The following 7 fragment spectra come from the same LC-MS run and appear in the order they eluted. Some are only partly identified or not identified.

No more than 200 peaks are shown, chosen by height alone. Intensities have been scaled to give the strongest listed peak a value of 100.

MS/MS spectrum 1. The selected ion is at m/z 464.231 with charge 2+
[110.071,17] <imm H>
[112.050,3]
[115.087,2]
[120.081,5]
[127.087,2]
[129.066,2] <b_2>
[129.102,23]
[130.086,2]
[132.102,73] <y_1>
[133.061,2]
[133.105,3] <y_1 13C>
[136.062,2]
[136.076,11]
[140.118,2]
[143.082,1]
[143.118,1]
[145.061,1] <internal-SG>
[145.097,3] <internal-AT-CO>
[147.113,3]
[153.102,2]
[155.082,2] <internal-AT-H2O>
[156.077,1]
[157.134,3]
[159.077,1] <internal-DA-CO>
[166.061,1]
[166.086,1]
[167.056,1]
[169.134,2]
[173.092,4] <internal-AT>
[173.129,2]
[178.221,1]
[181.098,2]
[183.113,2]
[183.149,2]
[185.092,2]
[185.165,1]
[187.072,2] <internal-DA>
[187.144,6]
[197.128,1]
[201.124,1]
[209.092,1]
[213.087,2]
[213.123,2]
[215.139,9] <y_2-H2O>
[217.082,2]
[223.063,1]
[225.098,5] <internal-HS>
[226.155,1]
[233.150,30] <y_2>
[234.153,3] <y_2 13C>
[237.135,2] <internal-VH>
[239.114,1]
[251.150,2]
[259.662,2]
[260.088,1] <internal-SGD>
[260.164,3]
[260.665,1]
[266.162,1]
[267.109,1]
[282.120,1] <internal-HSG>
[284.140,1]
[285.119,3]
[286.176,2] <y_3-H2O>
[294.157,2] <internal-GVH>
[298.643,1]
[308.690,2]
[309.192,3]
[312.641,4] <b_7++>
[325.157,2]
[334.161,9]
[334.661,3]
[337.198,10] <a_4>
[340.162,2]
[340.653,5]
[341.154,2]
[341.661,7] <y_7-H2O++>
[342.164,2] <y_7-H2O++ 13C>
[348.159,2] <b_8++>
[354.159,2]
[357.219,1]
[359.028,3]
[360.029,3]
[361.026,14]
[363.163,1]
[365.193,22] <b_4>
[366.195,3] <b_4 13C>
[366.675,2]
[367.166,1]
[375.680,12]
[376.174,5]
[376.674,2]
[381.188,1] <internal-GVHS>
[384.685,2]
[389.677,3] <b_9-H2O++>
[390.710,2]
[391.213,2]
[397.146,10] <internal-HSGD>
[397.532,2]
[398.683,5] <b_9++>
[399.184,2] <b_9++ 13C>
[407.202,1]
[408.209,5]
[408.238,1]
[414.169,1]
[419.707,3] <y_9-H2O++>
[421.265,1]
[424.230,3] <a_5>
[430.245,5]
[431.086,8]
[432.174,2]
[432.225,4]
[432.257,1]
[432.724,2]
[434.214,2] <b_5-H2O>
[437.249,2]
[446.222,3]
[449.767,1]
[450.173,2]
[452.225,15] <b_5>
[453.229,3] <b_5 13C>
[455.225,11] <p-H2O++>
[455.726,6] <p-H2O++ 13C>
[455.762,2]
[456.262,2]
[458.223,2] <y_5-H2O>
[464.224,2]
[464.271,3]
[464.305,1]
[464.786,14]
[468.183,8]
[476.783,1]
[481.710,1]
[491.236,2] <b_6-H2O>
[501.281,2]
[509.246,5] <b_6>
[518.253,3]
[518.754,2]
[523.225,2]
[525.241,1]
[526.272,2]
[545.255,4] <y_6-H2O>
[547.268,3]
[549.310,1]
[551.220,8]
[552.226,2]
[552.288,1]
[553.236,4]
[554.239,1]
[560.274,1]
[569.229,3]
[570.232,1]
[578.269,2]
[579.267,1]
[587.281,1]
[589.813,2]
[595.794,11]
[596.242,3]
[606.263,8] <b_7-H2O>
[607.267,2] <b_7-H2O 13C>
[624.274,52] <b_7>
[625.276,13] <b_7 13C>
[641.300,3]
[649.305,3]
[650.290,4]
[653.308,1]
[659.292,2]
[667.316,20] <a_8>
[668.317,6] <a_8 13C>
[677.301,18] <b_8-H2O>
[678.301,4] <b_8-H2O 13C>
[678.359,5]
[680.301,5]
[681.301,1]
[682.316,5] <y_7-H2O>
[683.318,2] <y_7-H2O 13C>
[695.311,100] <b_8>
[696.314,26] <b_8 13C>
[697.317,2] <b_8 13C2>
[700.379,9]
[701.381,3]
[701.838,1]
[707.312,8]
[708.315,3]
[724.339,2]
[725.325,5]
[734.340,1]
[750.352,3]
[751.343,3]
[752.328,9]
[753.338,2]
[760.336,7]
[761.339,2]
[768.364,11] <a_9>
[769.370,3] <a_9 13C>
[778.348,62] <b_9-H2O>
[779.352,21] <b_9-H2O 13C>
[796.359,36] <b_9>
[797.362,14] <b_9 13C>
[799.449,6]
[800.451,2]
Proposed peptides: {"AGVHSGDATL": "fairly high"}
Formula: C38H62N12O15
Cleavages seen: 7 of 9
Observed mass: 926.447 Da

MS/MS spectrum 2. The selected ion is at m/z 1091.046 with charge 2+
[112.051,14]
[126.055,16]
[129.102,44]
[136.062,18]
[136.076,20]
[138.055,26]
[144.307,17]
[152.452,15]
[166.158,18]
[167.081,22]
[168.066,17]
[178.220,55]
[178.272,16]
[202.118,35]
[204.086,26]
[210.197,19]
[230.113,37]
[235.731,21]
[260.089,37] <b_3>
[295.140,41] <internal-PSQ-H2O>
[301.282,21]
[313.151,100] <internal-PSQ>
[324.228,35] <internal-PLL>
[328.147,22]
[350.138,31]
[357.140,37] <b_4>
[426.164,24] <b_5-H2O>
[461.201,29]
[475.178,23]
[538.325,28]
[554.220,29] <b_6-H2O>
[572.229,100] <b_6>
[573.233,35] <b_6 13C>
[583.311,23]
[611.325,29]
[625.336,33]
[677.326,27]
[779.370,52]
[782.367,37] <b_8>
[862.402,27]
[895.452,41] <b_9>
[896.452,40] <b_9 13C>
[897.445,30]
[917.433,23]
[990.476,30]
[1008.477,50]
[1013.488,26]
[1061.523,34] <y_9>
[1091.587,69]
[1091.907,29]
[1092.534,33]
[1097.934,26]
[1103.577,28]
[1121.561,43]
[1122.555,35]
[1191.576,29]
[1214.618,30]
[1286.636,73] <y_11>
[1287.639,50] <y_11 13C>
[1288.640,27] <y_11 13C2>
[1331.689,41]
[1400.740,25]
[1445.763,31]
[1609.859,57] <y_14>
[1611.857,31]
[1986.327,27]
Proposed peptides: {"SGDPSQPLLPQHSSLETQLF": "fairly high"}
Formula: C96H149N25O33
Cleavages seen: 6 of 19
Observed mass: 2180.077 Da

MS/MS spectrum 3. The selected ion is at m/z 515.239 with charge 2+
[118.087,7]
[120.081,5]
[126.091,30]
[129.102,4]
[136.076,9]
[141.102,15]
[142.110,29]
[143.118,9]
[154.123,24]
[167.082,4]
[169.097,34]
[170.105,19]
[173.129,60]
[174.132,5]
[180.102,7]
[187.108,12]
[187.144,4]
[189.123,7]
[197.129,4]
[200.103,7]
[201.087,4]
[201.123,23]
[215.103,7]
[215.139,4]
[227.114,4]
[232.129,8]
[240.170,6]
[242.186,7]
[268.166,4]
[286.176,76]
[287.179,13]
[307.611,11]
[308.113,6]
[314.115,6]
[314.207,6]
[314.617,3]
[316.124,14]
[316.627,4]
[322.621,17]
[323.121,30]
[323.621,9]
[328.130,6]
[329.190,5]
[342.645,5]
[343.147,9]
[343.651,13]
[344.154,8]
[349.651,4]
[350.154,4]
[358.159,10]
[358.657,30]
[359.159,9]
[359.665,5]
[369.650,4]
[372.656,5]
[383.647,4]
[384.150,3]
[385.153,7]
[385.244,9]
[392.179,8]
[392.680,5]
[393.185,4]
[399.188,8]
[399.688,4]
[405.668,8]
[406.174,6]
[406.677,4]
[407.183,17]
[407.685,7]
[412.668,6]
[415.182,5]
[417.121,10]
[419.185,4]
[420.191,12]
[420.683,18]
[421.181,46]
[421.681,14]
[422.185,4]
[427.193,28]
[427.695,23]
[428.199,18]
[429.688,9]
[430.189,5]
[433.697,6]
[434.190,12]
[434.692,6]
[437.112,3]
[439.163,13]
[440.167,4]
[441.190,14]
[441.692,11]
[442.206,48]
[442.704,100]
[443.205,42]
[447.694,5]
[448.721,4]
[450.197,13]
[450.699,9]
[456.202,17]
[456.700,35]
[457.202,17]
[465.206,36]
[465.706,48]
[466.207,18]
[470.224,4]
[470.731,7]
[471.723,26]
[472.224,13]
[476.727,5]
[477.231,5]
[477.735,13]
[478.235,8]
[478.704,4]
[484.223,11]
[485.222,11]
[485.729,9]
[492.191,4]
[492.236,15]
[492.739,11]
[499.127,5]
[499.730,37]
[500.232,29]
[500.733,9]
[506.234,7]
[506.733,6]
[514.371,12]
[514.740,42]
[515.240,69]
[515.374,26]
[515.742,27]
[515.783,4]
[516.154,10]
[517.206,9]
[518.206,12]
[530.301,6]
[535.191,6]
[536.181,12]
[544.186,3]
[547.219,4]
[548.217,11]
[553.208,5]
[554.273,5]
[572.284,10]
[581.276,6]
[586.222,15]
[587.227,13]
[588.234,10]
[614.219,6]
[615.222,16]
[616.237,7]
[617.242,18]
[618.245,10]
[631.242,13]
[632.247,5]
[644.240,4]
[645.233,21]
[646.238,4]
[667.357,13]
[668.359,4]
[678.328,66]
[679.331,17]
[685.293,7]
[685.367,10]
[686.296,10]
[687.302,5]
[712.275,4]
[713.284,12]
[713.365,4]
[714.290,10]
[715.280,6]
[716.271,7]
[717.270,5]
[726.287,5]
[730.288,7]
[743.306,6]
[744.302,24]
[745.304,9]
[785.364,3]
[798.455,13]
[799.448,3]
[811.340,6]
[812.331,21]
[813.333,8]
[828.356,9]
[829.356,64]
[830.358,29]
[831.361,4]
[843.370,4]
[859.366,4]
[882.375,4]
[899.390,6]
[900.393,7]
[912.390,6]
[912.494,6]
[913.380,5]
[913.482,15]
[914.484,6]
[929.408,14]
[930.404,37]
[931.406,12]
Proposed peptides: unassigned
Observed mass: 1028.463 Da

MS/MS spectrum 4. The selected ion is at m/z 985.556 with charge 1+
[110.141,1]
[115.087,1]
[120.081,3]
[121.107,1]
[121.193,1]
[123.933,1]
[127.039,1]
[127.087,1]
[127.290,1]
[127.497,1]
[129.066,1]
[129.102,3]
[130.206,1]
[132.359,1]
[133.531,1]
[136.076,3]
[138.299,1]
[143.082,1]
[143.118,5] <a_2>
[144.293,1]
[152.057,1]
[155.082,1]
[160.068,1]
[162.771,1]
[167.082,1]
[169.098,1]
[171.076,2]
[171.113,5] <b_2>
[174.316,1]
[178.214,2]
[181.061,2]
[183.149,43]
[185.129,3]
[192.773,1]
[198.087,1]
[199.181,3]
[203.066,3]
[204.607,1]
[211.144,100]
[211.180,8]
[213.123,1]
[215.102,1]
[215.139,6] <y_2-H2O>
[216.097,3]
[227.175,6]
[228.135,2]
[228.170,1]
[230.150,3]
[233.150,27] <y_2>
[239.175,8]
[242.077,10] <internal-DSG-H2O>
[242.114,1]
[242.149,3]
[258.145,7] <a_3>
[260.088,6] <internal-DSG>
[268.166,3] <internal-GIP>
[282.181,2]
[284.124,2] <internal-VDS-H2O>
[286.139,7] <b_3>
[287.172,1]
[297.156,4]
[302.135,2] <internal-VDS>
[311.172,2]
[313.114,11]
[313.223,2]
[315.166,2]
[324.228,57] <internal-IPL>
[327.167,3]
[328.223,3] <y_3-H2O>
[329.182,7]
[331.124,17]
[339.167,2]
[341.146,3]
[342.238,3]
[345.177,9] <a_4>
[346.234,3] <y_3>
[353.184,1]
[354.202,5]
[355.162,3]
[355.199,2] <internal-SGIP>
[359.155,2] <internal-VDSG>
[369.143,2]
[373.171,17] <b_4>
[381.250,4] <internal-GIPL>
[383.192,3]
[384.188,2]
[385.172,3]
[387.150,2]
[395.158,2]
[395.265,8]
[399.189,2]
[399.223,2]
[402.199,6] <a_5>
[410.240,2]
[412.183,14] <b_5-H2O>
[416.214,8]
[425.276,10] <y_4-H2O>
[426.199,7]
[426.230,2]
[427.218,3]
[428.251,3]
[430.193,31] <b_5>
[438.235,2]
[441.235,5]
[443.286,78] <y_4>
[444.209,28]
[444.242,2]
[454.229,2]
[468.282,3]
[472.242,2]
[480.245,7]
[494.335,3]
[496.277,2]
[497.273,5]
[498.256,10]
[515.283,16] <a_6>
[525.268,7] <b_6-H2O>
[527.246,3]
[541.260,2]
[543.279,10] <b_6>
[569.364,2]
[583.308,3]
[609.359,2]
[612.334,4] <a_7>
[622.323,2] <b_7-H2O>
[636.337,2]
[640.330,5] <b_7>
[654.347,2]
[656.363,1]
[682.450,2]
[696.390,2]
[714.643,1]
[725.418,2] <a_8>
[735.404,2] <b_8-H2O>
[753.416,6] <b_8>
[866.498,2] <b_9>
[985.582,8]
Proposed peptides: {"AVDSGIPLLT": "high"}
Formula: C44H76N10O15
Cleavages seen: 8 of 9
Observed mass: 984.549 Da

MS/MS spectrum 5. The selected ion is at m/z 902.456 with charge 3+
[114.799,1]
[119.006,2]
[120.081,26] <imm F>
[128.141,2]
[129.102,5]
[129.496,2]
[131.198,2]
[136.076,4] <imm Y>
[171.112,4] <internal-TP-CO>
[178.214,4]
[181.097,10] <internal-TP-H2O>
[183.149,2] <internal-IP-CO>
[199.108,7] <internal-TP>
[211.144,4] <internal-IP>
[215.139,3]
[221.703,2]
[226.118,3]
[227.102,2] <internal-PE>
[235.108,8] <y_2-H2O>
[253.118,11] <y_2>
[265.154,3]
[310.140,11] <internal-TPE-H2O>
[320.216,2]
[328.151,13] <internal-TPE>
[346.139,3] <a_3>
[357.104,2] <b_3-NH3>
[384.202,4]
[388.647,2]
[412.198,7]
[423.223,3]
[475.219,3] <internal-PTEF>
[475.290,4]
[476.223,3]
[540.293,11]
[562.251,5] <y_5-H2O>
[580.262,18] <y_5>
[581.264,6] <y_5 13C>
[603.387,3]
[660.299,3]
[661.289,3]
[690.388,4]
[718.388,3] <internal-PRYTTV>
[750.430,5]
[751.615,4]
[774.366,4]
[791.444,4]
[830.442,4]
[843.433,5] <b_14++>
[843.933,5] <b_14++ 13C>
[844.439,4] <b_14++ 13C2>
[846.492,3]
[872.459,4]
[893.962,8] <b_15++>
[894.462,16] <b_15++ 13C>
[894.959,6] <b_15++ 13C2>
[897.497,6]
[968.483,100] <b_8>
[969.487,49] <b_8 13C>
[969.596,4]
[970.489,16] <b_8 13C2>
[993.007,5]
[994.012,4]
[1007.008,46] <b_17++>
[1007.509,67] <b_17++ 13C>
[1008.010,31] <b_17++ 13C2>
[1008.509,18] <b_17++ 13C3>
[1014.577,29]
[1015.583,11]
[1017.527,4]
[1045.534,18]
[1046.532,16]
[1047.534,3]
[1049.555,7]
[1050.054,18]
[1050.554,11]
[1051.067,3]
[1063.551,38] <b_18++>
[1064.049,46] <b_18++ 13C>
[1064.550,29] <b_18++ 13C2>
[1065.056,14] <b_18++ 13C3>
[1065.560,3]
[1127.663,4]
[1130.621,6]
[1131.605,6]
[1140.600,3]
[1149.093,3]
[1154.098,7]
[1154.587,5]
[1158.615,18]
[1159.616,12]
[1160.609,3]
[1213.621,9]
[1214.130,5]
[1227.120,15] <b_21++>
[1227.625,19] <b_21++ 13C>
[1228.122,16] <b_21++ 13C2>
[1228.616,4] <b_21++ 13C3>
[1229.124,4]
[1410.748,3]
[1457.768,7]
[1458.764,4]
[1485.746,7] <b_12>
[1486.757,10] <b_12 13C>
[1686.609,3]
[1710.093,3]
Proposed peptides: {"[Gln->pyro-Glu]-QDFIPRLDPRYTTVTPELPTEFS": "fairly high"}
Formula: C124H185N29O39
Cleavages seen: 7 of 22
Observed mass: 2704.346 Da

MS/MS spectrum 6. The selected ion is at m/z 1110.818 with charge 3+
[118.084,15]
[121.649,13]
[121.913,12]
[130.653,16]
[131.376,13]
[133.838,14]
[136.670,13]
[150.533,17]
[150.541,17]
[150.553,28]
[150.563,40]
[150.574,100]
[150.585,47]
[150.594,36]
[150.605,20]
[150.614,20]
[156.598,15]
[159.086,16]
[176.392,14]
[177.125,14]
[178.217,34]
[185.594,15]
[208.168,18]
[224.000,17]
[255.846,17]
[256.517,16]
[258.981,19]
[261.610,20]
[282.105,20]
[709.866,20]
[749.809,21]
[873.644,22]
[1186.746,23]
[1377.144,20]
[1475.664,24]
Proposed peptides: no peptide assigned
Observed mass: 3329.432 Da

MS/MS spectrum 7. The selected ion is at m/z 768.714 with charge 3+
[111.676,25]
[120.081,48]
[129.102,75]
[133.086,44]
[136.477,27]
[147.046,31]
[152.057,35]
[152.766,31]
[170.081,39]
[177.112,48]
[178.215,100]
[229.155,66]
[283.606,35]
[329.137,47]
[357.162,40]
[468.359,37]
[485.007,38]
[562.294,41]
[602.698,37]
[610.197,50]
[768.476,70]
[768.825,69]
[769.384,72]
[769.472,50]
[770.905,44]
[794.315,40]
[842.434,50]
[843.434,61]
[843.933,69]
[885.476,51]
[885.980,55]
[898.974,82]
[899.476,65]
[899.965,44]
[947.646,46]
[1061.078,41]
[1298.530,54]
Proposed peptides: no reliable match
Observed mass: 2303.120 Da

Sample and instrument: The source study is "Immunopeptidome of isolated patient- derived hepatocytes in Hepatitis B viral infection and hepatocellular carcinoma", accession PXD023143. Organism(s): Homo sapiens. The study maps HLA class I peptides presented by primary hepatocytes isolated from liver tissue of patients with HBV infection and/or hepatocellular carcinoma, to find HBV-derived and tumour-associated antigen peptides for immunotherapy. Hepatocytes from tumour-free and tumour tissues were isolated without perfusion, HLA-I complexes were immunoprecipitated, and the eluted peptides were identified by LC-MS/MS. The sample: extract: HLA-I bound peptides (immunoprecipitation). Was there a digestion step? No, the peptides were measured without protease treatment. For these measurements the instrument was Orbitrap Fusion Lumos and fragmentation was done by HCD.